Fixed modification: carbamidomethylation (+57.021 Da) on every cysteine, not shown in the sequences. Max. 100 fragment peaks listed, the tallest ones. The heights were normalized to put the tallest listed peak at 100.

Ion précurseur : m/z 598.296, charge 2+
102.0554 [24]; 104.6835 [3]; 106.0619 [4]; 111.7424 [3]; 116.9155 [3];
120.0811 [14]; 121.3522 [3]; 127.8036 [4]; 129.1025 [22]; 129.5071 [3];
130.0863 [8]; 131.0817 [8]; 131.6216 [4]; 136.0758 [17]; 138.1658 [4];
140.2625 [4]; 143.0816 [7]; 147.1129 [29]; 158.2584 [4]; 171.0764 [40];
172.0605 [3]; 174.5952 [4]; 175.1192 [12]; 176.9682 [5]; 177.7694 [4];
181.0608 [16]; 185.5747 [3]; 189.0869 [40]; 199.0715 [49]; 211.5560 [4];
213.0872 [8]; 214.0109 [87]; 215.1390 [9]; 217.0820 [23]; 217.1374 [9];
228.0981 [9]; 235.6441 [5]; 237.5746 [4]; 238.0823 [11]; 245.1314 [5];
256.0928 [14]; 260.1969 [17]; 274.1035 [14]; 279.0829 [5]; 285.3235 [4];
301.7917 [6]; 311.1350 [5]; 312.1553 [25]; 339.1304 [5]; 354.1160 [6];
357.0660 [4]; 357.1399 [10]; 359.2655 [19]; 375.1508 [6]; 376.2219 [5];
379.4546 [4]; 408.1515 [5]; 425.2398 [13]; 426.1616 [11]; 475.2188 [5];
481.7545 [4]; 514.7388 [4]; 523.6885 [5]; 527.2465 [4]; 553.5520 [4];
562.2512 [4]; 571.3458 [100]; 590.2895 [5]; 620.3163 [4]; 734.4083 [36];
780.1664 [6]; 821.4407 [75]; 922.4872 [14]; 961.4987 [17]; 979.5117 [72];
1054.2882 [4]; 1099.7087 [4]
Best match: [+42.0106]-SSGTSYPDVLK
Estimated confidence: more likely than not
Marked peaks: 571.35 y5+; 821.44 y7+; 979.51 y9+; 199.07 b2-H2O+; 189.09 a2+; 734.41 y6+; 147.11 y1+; 312.16 PDV internal; 102.06 a1+; 217.08 b2+; 129.10 y1-H2O+; 359.27 y3+; 136.08 imm. Y; 961.50 y9-H2O+; 260.20 y2+; 274.10 b3+; 922.49 y8+; 256.09 b3-H2O+; 425.24 PDVL internal; 357.14 b4-H2O+; 213.09 PD internal; 130.09 y1-NH3+; 375.15 b4+; 475.22 YPDV internal

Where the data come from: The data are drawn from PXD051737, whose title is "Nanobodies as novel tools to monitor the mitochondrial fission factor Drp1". The sample under study is from Homo sapiens. Recorded for this sample: strain: HEK293; material: cell lysate pull-down (bound fraction); extract: nanotrap immunoprecipitation. Peptides were generated by digestion with trypsin. The data come from Q Exactive HF. The peak lists were processed by MaxQuant, which moves fragments of known charge to their 1+ m/z.